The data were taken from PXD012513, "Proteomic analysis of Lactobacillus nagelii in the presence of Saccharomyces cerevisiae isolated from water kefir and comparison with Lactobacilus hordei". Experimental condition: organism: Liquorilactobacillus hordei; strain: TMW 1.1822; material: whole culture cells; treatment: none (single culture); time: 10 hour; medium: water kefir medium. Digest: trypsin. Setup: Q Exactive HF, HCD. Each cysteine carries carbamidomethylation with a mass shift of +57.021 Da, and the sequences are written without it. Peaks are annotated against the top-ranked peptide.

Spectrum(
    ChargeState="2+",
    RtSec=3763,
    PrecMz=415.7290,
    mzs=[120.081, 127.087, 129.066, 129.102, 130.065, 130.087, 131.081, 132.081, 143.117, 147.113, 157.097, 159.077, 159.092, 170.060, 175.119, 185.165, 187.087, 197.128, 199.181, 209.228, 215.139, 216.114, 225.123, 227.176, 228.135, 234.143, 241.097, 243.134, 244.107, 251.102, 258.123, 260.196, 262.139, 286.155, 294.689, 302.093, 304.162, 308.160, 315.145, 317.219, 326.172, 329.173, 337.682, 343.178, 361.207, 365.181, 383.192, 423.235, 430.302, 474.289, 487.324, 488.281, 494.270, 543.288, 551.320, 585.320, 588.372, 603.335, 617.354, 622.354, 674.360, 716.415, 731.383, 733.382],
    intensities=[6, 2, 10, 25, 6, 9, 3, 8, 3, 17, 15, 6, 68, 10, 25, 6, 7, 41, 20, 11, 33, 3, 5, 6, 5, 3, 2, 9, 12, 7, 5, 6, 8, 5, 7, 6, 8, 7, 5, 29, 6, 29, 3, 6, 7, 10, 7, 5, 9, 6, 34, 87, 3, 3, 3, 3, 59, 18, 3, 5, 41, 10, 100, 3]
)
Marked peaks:
731.38	y6
488.28	y4
159.09	Imm-W
674.36	y5
215.14	LE-CO internal
329.17	y5-NH3++
129.10	a2
175.12	y1
157.10	b2
244.11	GW internal
243.13	LE internal
304.16	y2
343.18	b3
225.12	LE-H2O internal
286.16	y2-H2O
315.15	GWA internal
258.12	WA internal
216.11	GW-CO internal
337.68	y5++
Proposed sequence: VGWALER
Probability correct: 99%
Mods: none | Monoisotopic mass: 829.4446 Da | Precursor error: -1.4 ppm | From protein: NAD(P)-dependent oxidoreductase (BSQ49_11065, A0A3S6QWX8) | Location: 169-175 | Precursor neutral mass: 829.443 Da | Order not fixed by the main ion series: A4-L5
Apparently also in the isolation window: LLEIVDK (2+, m/z 415.25): y1 147.11, b2 227.18, y2 262.14, y3 361.21, y4 474.29, y5 603.34, y6 716.42